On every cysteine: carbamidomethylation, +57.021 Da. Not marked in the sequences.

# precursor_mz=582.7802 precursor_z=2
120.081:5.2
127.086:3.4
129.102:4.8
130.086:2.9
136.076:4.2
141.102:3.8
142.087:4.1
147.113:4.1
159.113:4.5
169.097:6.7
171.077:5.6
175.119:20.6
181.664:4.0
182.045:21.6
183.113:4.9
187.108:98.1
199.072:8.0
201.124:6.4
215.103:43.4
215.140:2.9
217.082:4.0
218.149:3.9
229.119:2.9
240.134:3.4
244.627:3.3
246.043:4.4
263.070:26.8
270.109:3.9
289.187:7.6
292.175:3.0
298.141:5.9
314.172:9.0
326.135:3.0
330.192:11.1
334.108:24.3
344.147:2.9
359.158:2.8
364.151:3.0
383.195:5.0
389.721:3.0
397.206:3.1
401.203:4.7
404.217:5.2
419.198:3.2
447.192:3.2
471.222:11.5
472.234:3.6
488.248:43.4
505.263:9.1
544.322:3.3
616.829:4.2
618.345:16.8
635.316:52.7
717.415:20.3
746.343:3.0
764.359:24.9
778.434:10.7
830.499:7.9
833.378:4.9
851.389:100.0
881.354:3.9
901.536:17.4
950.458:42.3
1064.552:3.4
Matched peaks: 175.119 = y1, 488.248 = y4, 635.316 = y5, 764.359 = y6, 851.389 = y7, 950.458 = y8, 215.103 = b2, 314.172 = b3, 401.203 = b4, 471.222 = y4-NH3, 746.343 = y6-H2O, 833.378 = y7-H2O, 383.195 = b4-H2O, 187.108 = a2, 199.072 = int SE-H2O, 217.082 = int SE, 364.151 = int SEF, 120.081 = immonium F
Best candidate: DVVSEFPTDR (99%)
Modifications: none; Chemical formula: C50H77N13O19; Cleavages seen: 6 of 9; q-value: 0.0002; Protein: Putative inactive phenolphthiocerol synthesis polyketide synthase type I Pks15 (pks15, P96284); Residues: 77-86; Protein's organism: Mycobacterium tuberculosis; Neutral mass: 1163.546 Da; Order not fixed by the main ion series: D1-V2, P7-D9

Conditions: The analysed material came from Mycobacterium tuberculosis H37Rv. Digestion was done with trypsin. Mass spectrometer used: Orbitrap Eclipse.